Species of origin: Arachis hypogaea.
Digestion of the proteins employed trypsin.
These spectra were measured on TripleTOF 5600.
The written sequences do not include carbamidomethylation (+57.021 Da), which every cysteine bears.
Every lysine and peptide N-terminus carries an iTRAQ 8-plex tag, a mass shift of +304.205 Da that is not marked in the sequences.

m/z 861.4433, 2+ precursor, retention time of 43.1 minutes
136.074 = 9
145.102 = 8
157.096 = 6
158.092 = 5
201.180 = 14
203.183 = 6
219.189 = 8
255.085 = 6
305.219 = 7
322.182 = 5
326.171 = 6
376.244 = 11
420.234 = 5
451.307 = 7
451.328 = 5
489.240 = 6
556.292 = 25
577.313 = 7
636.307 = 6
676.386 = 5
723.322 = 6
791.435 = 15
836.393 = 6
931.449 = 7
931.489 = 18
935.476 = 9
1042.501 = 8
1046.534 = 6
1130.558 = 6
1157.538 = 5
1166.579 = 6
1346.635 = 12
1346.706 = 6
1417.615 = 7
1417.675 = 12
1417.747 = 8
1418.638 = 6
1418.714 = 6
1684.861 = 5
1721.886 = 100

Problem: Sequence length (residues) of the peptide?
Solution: 12 residues in total.

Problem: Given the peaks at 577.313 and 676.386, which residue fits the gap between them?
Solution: The residue matching the gap of 99.073 is valine (V), residue mass 99.068.

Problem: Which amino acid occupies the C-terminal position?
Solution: Arginine, symbol R.

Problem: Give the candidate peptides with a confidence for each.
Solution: {"ASNVDLFDAYFR": "high"}

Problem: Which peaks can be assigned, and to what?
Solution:
mz,ion
322.18,y2
556.29,y4
931.45,y7
1346.64,y11
376.24,b1
577.31,b3
676.39,b4
1166.58,b8
158.09,y1-NH3
136.07,imm. Y

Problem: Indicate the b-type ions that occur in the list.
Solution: b1, b3, b4 and b8.

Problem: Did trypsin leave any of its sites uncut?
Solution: Zero missed sites.

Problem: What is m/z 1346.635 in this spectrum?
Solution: m/z 1346.635 is due to y11, that is, the last 11 residues (SNVDLFDAYFR), charge 1+.

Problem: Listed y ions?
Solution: y2, y4, y7 and y11.